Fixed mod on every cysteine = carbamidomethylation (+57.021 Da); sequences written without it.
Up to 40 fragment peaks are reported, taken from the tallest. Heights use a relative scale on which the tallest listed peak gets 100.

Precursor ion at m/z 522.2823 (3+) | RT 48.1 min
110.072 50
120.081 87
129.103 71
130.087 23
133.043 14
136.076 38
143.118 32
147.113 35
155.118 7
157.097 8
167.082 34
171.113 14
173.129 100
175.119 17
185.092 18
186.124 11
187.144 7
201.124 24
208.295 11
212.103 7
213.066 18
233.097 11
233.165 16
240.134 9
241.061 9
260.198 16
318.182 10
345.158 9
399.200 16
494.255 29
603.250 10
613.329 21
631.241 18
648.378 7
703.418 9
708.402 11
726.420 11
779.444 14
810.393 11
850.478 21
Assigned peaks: y1 +K (147.11), y7 (708.40), y8 +A (779.44), y9 +A (850.48), b2 +TV (201.12), y1-H2O (129.10), y1-NH3 (130.09), a2 (173.13), imm(F) (120.08)
Peptide call: TVEGAGSIAAATGFGKK (0.90)
Modified residues: none
Formula: C68H113N19O23
Precursor error: -0.4 ppm
Matched intensity: 44%
Bond coverage: 5 of 16
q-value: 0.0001
Taxon: Felis catus
Measured neutral mass: 1563.825 Da
Likely co-fragmented peptide: GLFITIHDK, charge 2, m/z 522.30; its peaks: b2 (171.11), b3 (318.18), y3 (399.20), y5 (613.33), y6 (726.42)

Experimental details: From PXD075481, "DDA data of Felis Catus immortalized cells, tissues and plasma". The sample under study is from Felis catus. Sample details: material: brain tissue; health: healthy. The digest was prepared with trypsin. These are HCD spectra acquired on Q Exactive HF.